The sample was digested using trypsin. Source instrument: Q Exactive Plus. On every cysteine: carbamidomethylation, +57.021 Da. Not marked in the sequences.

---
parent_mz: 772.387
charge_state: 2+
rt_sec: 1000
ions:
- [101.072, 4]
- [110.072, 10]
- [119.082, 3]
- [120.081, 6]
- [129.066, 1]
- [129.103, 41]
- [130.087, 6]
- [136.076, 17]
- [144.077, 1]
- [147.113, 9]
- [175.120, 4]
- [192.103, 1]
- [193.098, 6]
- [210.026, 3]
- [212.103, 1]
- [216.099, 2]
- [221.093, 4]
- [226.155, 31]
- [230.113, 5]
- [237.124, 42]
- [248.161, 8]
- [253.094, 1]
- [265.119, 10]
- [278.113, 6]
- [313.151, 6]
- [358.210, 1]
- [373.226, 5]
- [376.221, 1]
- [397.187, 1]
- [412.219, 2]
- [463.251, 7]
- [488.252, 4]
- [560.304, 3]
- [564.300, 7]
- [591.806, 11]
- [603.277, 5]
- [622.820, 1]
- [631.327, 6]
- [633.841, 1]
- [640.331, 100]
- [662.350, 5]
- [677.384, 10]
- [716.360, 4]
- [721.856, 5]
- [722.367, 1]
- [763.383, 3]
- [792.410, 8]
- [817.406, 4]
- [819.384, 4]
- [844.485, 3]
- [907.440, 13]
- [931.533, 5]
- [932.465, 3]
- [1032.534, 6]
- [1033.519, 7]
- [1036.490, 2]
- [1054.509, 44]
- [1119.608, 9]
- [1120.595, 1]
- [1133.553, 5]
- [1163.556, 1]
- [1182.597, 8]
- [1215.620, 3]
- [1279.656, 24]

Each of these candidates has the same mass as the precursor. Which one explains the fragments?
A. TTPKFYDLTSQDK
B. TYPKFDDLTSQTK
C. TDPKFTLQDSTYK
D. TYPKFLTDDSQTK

B, TYPKFDDLTSQTK.

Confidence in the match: 0.99
Fragment annotation: 640.331 is y11^2, 1054.509 is y9, 237.124 is a2, 129.103 is y1-H2O, 226.155 is PK internal, 1279.656 is y11, 136.076 is immonium Y, 907.440 is y8, 591.806 is y10^2, 265.119 is b2, 677.384 is y6, 147.113 is y1, 792.410 is y7, 1182.597 is y10, 248.161 is y2, 463.251 is y4, 564.300 is y5, 120.081 is immonium F, 631.327 is y11-H2O^2, 130.087 is y1-NH3, 373.226 is PKF internal, 721.856 is y12^2, 230.113 is QT internal, 603.277 is PKFDD internal, 488.252 is PKFD internal, 101.072 is immonium Q, 716.360 is PKFDDL internal, 763.383 is precursor-H2O^2, 1036.490 is y9-H2O, 216.099 is SQ internal, 376.221 is y3, 358.210 is y3-H2O, 212.103 is QT-H2O internal